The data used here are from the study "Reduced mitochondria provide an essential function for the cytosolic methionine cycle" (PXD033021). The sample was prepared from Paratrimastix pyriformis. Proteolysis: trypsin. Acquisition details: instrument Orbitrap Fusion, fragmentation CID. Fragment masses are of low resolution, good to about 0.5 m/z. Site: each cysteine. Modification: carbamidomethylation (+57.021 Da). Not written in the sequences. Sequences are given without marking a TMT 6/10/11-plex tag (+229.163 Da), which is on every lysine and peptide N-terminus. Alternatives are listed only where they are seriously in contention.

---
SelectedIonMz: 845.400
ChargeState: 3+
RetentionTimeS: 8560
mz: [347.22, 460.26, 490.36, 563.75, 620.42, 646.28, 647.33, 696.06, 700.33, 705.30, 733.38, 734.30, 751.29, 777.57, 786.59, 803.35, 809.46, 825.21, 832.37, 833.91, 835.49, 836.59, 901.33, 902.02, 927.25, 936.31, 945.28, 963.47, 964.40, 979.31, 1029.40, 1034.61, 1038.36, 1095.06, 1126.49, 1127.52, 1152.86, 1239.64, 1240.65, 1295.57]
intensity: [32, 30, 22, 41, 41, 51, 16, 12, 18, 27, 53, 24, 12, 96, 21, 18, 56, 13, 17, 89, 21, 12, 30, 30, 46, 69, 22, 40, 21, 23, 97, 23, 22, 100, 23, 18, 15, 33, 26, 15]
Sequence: DTNGSQFFICTAETSWLDGR
How sure: 0.99
Modifications: only the fixed ones
Elemental formula: C107[13C]4H165N28[15N]O37S
Bond coverage: 11 of 19
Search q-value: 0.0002
Species: Paratrimastix pyriformis
Marked peaks: y3 at 347.22 | y4 at 460.26 | y5 at 646.28 | y6 at 733.38 | y8 at 963.47 | y9 at 1034.61 | y11 at 1295.57 | y12++ at 705.30 | b6 at 832.37 | b7++ at 490.36 | b8 at 1126.49 | b9 at 1239.64 | b10++ at 700.33 | b11++ at 751.29 | b12++ at 786.59 | b14++ at 901.33 | b15++ at 945.28 | b16++ at 1038.36 | y12-H2O++ at 696.06 | b12-H2O++ at 777.57 | y5 M+1 at 647.33 | y6 M+1 at 734.30 | y8 M+1 at 964.40 | b8 M+1 at 1127.52 | b9 M+1 at 1240.65